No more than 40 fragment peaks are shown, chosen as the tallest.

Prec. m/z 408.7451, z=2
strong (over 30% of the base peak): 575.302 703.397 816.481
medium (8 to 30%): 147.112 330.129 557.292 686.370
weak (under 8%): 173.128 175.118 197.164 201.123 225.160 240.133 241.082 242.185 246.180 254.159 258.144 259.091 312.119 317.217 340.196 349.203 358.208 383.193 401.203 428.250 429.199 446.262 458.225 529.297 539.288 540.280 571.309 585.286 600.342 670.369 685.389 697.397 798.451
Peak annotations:
| m/z | ion |
|---|---|
| 147.112 | y1 |
| 225.160 | b2-NH3 |
| 240.133 | KE-H2O internal |
| 241.082 | EE-H2O internal |
| 242.185 | b2 |
| 246.180 | y2 |
| 258.144 | KE internal |
| 259.091 | EE internal |
| 312.119 | EEA-H2O internal |
| 317.217 | y3 |
| 330.129 | EEA internal |
| 428.250 | y4-H2O |
| 429.199 | EEAV internal |
| 446.262 | y4 |
| 458.225 | KEEA internal |
| 557.292 | y5-H2O |
| 571.309 | b5 |
| 575.302 | y5 |
| 670.369 | b6 |
| 685.389 | y6-H2O |
| 686.370 | y6-NH3 |
| 703.397 | y6 |
| 816.481 | prec |
Match: IKEEAVK [99%]
Modified residues: none
Chemical formula: C36H65N9O12
Precursor mass error: +0.5 ppm
Share of listed intensity explained: 91%
Bond coverage: 6 of 6
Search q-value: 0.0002
From protein: Ribosomal L1 domain-containing protein 1 (RSL1D1, O76021)
Position in protein: 434-440

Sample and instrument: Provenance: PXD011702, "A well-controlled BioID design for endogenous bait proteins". Source organism: Homo sapiens. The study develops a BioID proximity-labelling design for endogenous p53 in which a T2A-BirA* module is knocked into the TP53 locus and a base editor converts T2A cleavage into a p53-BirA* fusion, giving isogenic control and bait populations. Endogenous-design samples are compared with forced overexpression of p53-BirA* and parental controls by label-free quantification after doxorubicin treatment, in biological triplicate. Experimental condition: strain: HCT116; material: cells; treatment: doxorubicin and biotin; dose: doxorubicin 1 µM; biotin 50 µM; time: 24 h; medium: McCoy's 5A with dialyzed FBS; extract: streptavidin enrichment of biotinylated proteins. Enzyme used for proteolysis: trypsin. The data come from Q Exactive. Peaks come from MaxQuant's processed lists, in which most multiply charged fragments are given as 1+.